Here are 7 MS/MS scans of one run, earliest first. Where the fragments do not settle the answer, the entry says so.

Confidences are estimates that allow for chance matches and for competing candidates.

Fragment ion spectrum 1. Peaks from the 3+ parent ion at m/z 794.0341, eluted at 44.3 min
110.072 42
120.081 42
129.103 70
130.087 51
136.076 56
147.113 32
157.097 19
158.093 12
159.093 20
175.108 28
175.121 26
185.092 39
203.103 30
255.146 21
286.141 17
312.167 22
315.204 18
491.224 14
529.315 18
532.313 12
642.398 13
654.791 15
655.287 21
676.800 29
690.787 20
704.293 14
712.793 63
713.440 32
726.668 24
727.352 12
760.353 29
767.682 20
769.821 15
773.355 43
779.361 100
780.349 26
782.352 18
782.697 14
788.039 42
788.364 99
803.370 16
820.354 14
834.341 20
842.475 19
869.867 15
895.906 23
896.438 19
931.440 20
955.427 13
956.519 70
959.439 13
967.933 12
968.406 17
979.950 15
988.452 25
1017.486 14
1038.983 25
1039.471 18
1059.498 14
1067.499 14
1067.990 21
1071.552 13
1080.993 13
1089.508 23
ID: TTTTNAGQPVWNDNEALTVGPR, carrying a calcium ion in place of two protons (+37.947 Da) at an undetermined site [90%]
Fragment assignments:
  158.09 y1-NH3
  159.09 Imm-W
  175.11 a2
  175.12 y1
  185.09 b2-H2O
  203.10 b2
  255.15 y2-NH3
  286.14 b3-H2O
  312.17 y3-NH3
  529.32 y5
  642.40 y6
  713.44 y7
  726.67 y20(3+)
  760.35 y21(3+)
  788.04 parent-H2O(3+)
  788.36 parent-NH3(3+)
  803.37 y14(2+)
  842.48 y8
  895.91 y16(2+)
  931.44 y17(2+)
  956.52 y9
  979.95 y18-NH3(2+)
  988.45 y18(2+)
  1038.98 y19(2+)
  1080.99 y20-NH3(2+)
  1089.51 y20(2+)

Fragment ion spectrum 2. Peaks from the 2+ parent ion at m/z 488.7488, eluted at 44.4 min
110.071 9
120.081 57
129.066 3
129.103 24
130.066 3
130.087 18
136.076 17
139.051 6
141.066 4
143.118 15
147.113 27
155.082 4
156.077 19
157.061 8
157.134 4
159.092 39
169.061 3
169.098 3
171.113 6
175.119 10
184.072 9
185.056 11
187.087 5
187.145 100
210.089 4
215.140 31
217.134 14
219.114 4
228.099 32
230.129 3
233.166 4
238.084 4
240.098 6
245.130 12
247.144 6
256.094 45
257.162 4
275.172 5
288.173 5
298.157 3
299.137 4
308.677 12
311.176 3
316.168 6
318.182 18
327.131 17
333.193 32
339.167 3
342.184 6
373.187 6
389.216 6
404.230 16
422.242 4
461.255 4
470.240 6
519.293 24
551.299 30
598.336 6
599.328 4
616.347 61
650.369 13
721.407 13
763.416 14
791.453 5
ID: D[-18.0106]SAAVFAWK [50%]; DS[-18.0106]AAVFAWK [35%]
Fragment assignments, taking the likeliest candidate:
  120.08 Imm-F
  129.10 y1-H2O
  130.09 y1-NH3
  143.12 int AV-CO
  147.11 y1
  157.06 a2
  159.09 Imm-W
  171.11 int AV
  185.06 b2
  219.11 int FA
  228.10 a3
  238.08 b3-H2O
  247.14 int VF
  256.09 b3
  299.14 a4
  316.17 y2-NH3
  318.18 int AVF
  327.13 b4
  333.19 y2
  404.23 y3
  551.30 y4
  650.37 y5
  721.41 y6

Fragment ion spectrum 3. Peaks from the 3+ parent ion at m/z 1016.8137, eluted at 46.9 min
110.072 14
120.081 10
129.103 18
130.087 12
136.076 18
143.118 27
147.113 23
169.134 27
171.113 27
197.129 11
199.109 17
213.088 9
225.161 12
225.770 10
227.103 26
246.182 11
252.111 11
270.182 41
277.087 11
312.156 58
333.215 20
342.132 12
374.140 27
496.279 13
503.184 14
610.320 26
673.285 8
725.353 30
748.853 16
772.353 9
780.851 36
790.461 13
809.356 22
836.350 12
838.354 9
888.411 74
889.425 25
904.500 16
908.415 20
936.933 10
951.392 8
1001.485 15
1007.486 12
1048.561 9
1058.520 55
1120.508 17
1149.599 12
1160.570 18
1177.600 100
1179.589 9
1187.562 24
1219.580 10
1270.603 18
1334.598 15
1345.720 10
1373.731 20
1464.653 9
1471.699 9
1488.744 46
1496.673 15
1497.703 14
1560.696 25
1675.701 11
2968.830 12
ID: GLVVGLNHNSGEPVDPEM[+15.9949]EGIYDNYSVK [75%]; something else [25%]
Fragment assignments:
  110.07 Imm-H
  129.10 y1-H2O
  130.09 y1-NH3
  136.08 Imm-Y
  143.12 a2
  147.11 y1
  169.13 int PV-CO
  171.11 b2
  197.13 int PV
  199.11 int EP-CO
  213.09 int DP
  227.10 int EP
  246.18 y2
  252.11 int NH
  270.18 b3
  277.09 int EM[+15.9949]
  312.16 int PVD
  333.22 y3
  342.13 int DPE
  374.14 int PEM[+15.9949]
  496.28 y4
  503.18 int PEM[+15.9949]E
  610.32 y5
  673.29 int PEM[+15.9949]EGI
  725.35 y6
  748.85 y13-CH4SO(2+)
  780.85 y13(2+)
  790.46 b8
  838.35 y14(2+)
  888.41 y7
  904.50 b9
  1001.49 y8
  1048.56 b11
  1058.52 y9
  1149.60 a12
  1160.57 b12-NH3
  1177.60 b12
  1187.56 y10
  1270.60 y11-CH4SO
  1334.60 y11
  1345.72 a14
  1373.73 b14
  1488.74 b15
  1560.70 y13
  1675.70 y14

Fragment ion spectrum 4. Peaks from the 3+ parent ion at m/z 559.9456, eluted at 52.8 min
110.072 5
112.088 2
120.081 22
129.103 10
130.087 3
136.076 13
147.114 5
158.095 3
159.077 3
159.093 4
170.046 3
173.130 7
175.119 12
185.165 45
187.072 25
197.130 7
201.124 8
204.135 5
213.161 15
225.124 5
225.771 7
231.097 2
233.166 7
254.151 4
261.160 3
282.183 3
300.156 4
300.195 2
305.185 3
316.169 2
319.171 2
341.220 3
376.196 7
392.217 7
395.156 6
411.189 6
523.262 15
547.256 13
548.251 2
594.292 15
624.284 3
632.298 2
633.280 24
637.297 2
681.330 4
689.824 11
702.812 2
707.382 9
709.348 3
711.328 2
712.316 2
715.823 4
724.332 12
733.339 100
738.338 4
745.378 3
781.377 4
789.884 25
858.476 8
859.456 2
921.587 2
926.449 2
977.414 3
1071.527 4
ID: VLSLGDVYGAGTFGGSR with a sodium ion in place of a proton (+21.982 Da) (unlocalised) [90%]
Fragment assignments:
  112.09 Imm-R-NH3
  120.08 Imm-F
  136.08 Imm-Y
  158.10 y1-NH3
  159.08 int GT
  173.13 int LS-CO
  175.12 y1
  185.17 a2
  201.12 int LS
  213.16 b2
  282.18 b3-H2O
  300.20 b3
  319.17 y3
  376.20 y4
  395.16 int SLGD[+21.9819]
  523.26 y5
  624.28 y13-H2O(2+)
  633.28 y13(2+)
  681.33 y7
  689.82 y14(2+)
  724.33 y15-H2O(2+)
  733.34 y15(2+)
  781.38 y16-NH3(2+)
  789.88 y16(2+)
  926.45 b9
  1071.53 y11

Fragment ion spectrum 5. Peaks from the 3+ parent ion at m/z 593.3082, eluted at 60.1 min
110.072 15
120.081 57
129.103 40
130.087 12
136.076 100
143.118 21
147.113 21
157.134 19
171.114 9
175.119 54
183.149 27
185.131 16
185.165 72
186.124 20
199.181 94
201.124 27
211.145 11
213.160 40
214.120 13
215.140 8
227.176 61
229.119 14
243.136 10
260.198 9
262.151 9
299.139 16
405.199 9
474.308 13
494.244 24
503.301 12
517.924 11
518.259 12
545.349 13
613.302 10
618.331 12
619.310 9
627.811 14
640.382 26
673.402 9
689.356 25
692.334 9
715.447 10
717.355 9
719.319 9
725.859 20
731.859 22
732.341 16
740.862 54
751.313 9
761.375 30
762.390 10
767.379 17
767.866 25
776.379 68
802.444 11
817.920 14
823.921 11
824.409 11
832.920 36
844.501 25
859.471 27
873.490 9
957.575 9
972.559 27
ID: LLAPEFQPSVEQLIR + a calcium ion in place of two protons (+37.947 Da) (site open) [40%]; something else [60%]
Fragment assignments:
  120.08 Imm-F
  175.12 y1
  199.18 a2
  227.18 b2
  494.24 y12(3+)
  517.92 y13(3+)
  518.26 y13(3+)+i
  640.38 y5-H2O
  692.33 y11(2+)
  731.86 y12-H2O(2+)
  732.34 y12-NH3(2+)
  740.86 y12(2+)
  767.38 y13-H2O(2+)
  767.87 y13-NH3(2+)
  776.38 y13(2+)
  823.92 y14-H2O(2+)
  824.41 y14-NH3(2+)
  832.92 y14(2+)

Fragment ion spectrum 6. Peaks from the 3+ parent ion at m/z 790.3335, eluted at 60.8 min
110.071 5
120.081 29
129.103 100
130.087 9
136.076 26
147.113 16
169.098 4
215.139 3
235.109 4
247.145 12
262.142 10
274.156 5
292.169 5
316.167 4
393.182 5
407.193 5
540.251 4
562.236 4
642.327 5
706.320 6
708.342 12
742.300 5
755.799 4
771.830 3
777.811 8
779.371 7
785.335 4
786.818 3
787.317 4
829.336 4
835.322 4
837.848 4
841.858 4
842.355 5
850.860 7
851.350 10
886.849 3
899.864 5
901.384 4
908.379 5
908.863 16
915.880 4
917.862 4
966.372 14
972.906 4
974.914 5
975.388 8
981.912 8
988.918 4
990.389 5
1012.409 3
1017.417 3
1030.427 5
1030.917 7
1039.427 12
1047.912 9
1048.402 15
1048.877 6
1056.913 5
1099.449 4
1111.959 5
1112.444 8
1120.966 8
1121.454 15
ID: KYDFDNTMGGFYIAPAFMDK plus a calcium ion in place of two protons (+37.947 Da), site not determined [90%]
Fragment assignments:
  120.08 Imm-F
  129.10 y1-H2O
  130.09 y1-NH3
  136.08 Imm-Y
  147.11 y1
  262.14 y2
  274.16 b2-H2O
  292.17 b2
  316.17 int PAF
  393.18 y3
  407.19 b3
  540.25 y4
  562.24 int PAFMD
  708.34 y6
  779.37 y7
  786.82 b13-H2O(2+)
  787.32 b13-H2O(2+)+i
  899.86 y16-NH3(2+)
  908.38 y16(2+)
  972.91 y17-H2O(2+)
  981.91 y17(2+)
  988.92 b17(2+)
  1030.43 y18-H2O(2+)
  1030.92 y18-NH3(2+)
  1039.43 y18(2+)
  1111.96 b19(2+)
  1112.44 y19-NH3(2+)
  1120.97 y19(2+)

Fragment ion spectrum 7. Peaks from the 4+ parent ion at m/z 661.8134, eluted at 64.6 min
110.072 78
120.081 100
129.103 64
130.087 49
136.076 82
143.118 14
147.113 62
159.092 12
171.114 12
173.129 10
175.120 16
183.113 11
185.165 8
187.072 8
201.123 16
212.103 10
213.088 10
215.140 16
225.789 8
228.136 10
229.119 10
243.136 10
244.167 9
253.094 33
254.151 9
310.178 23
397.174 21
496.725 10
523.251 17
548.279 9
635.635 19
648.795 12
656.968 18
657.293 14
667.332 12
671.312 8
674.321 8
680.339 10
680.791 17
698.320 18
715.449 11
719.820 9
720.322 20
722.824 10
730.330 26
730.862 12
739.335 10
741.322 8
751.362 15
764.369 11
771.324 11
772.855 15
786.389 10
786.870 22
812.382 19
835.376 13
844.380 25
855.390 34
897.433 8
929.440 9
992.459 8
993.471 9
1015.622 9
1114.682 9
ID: DHM[+15.9949]VLLEFVTAAGITHGMDELYK + a potassium ion in place of a proton (+37.956 Da) (site open) [40%]; something else [60%]
Fragment assignments:
  110.07 Imm-H
  120.08 Imm-F
  129.10 y1-H2O
  130.09 y1-NH3
  136.08 Imm-Y
  143.12 int GI-CO
  147.11 y1
  171.11 int GI
  173.13 int VT-CO
  183.11 int VT-H2O
  201.12 int VT
  215.14 int IT
  243.14 int EL
  253.09 b2
  310.18 y2
  496.73 y8(2+)
  667.33 y5
  698.32 b19(3+)
  719.82 b13(2+)
  741.32 b20(3+)
  855.39 y7
  992.46 y8
  993.47 y8+i

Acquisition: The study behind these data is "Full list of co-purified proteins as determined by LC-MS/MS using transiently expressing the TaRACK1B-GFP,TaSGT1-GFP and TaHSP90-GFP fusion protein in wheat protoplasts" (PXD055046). Sample source (organism): Triticum aestivum. Sample details: material: protoplasts; genotype: transient expression of TaSGT1-GFP; treatment: bait TaSGT1-GFP; time: 16 h after transfection; extract: immunoprecipitation eluate. Digestion of the proteins employed trypsin. Precursor fragmentation: HCD.